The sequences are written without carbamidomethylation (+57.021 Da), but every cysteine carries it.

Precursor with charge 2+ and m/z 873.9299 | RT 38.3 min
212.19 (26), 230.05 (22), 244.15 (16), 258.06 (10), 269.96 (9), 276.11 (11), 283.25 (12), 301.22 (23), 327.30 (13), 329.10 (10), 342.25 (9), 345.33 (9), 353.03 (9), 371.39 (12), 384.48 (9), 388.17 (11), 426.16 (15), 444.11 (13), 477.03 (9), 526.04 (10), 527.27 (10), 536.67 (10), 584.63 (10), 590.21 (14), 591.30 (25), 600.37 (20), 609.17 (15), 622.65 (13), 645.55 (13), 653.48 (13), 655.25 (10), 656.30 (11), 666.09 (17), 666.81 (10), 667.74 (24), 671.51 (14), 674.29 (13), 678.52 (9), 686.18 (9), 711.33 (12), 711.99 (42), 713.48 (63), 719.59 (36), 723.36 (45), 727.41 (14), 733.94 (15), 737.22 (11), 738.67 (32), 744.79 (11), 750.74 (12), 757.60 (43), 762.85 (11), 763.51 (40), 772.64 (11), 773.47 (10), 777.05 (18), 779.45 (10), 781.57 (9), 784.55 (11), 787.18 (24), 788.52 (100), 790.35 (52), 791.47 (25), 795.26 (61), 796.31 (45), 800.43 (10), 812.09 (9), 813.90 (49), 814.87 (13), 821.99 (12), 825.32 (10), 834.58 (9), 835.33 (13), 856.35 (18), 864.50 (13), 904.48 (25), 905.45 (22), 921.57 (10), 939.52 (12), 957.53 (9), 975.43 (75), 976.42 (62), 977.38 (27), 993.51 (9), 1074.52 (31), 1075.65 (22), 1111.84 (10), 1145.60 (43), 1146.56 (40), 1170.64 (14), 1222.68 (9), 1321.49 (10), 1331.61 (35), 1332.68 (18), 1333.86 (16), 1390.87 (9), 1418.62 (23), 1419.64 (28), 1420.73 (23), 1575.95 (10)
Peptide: ATGVSGEAVANAENELSK (99%)
Formula: C71H119N21O30; Theoretical neutral mass: 1745.8432 Da; Explained intensity: 23%; Cleavages seen: 9 of 17; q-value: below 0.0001; Precursor neutral mass: 1745.845 Da; Residues the ladder does not order: A1-G3, G6-E7, A12-E13, N14-K18
Matched peaks:
590.21 y5
790.35 y7
904.48 y8
975.43 y9
1074.52 y10
1145.60 y11
1331.61 y13
1418.62 y14
230.05 b3
329.10 b4
957.53 b11
655.25 b8-H2O
825.32 b10-H2O
939.52 b11-H2O
301.22 a4
388.17 a5
791.47 y7 isotope
1075.65 y10 isotope
1332.68 y13 isotope

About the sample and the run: Organism(s): Arabidopsis thaliana. Anti-GFP immunoprecipitation of MAKR5-GFP, SDS-PAGE, in-gel trypsin digestion (5 lane slices for shotgun, or MAKR5 band for phospho analysis); nano-LC C18 on an Orbitrap Fusion, DDA top speed, HCD, ion-trap MS2. The sample: treatment: CLE45 peptide; material: roots; dose: 20 nM; time: 3 h treatment; extract: anti-GFP immunoprecipitate, gel lane 15-250 kDa. Enzymatic digestion was performed using trypsin. These spectra were measured on Orbitrap Fusion. The fragment scans are low resolution (about ±0.5 m/z).